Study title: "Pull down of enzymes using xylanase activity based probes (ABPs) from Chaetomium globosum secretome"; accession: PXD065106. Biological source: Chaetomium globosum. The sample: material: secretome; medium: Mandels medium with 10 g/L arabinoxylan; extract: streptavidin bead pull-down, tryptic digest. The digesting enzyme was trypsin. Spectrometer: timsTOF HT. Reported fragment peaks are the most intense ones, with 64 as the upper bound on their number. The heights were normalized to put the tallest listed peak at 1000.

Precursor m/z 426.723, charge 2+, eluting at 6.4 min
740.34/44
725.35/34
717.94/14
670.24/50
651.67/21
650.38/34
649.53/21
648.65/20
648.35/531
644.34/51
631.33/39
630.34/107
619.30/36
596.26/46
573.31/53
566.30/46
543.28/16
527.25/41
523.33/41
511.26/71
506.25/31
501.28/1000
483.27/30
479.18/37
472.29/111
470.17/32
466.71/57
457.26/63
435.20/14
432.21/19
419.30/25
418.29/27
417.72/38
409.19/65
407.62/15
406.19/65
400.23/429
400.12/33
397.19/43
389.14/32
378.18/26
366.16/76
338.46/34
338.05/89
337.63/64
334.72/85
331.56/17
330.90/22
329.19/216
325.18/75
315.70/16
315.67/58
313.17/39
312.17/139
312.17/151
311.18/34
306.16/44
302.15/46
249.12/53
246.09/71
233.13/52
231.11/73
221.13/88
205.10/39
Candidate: GFFTAPGR
Probability: 98%
Not ruled out: none
Mods: none
Molecular formula: C40H57N11O10
Cleavages seen: 4 of 7
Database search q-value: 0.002
Protein's organism: Chaetomium globosum
Residues the ladder does not order: G1-F2, P6-R8
Matched peaks: 205.10 b2, 231.11 int FT-H2O, 249.12 int FT, 311.18 y3-H2O, 312.17 y3-NH3, 315.67 y6-H2O(2+), 329.19 y3, 400.23 y4, 417.72 parent-H2O(2+), 435.20 b4-H2O, 483.27 y5-H2O, 501.28 y5, 630.34 y6-H2O, 648.35 y6